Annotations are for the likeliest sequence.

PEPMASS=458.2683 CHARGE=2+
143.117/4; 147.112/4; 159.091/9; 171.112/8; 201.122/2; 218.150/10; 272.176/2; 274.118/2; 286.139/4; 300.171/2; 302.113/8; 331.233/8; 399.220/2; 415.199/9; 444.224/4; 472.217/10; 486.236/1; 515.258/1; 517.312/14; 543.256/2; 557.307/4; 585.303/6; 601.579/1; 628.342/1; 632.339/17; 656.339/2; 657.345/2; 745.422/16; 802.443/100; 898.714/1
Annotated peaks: 802.443 = y7 | 632.339 = y5 | 745.422 = y6 | 517.312 = y4 | 218.150 = y2 | 472.217 = GLDW internal | 159.091 = imm. W | 415.199 = LDW internal | 171.112 = b2 | 302.113 = DW internal | 331.233 = y3 | 585.303 = b5 | 143.117 = a2 | 557.307 = a5 | 147.112 = y1 | 286.139 = GLD internal | 272.176 = WL-CO internal | 274.118 = DW-CO internal | 300.171 = WL internal | 399.220 = b4 | 201.122 = y2-NH3 | 486.236 = DWLA internal
Peptide matches:
1. IGLDWLAK - 99%
Formula: C44H70N10O11
Calculated mass: 914.5226 Da
Precursor error: -0.6 ppm
Explained intensity: 94%
Bonds covered: 7 of 7
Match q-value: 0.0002
Organism: Homo sapiens
Observed mass: 914.522 Da

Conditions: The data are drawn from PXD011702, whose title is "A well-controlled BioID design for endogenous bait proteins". Biological source: Homo sapiens. HCT116 cells, doxorubicin 1 µM and biotin 50 µM for 24 h, RIPA lysis, streptavidin bead enrichment of biotinylated proteins, on-bead trypsin digestion, label-free LC-MS/MS on Q Exactive (HCD). Conditions of this sample: strain: HCT116; material: cells; treatment: doxorubicin and biotin; dose: doxorubicin 1 µM; biotin 50 µM; time: 24 h; medium: McCoy's 5A with dialyzed FBS; extract: streptavidin enrichment of biotinylated proteins. Proteolysis was carried out with trypsin. These spectra were measured on Q Exactive. Fragments with a clear isotope pattern were recalculated as singly charged ions.